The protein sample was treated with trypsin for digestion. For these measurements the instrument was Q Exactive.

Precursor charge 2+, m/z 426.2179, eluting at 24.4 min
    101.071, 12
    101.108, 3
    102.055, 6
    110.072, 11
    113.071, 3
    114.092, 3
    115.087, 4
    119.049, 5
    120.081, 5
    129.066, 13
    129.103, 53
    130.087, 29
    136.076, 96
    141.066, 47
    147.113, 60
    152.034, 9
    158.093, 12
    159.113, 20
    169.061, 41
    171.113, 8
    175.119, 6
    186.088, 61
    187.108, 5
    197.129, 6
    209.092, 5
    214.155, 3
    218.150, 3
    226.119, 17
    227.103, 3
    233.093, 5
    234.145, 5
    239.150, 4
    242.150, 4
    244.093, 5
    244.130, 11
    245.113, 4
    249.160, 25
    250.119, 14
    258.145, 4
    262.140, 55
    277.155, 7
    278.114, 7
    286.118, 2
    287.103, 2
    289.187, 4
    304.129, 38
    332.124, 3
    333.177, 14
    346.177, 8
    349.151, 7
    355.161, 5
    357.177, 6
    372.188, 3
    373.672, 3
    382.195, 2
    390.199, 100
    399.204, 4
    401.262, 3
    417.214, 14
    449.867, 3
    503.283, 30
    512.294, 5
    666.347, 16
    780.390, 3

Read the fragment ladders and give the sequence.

Precursor neutral mass is 850.421 Da (m/z 426.2179, charge state 2+).

y series, reading in from the C-terminus, initial value water plus a proton (19.018):
y1 147.113: +128.095 = K
y2 262.140: +115.027 = D
y3 333.177: +71.037 = A
y4 390.199: +57.022 = G
y5 503.283: +113.084 = L/I
y6 666.347: +163.064 = Y
y7 780.390: +114.043 = N
What remains between the final y ion and the whole peptide (MH+)? 71.04 = A

b ions: N-terminus first, starting mass one proton (1.007):
b2 186.088: +185.081 = a mass that would fit A + N, or G + Q
b3 349.151: +163.063 = Y

It matches ANYIGADK, which is 850.418 Da by calculation. Caveat: nothing in these steps tells L from I.

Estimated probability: 99%
Ions assigned: internal GA-CO 101.07; K immonium 101.11; internal GA 129.07; y1-H2O+ 129.10; y1-NH3+ 130.09; Y immonium 136.08; y1+ 147.11; a2+ 158.09; b2-NH3+ 169.06; internal IG 171.11; b2+ 186.09; internal IGA 242.15; internal GAD 244.09; y2-H2O+ 244.13; y2-NH3+ 245.11; internal YI-CO 249.16; internal NY-CO 250.12; y2+ 262.14; internal YI 277.16; internal NY 278.11; b3-NH3+ 332.12; y3+ 333.18; b3+ 349.15; internal IGAD 357.18; y4-H2O+ 372.19; y4+ 390.20; precursor-H2O++ 417.21; y5+ 503.28; y6+ 666.35; y7+ 780.39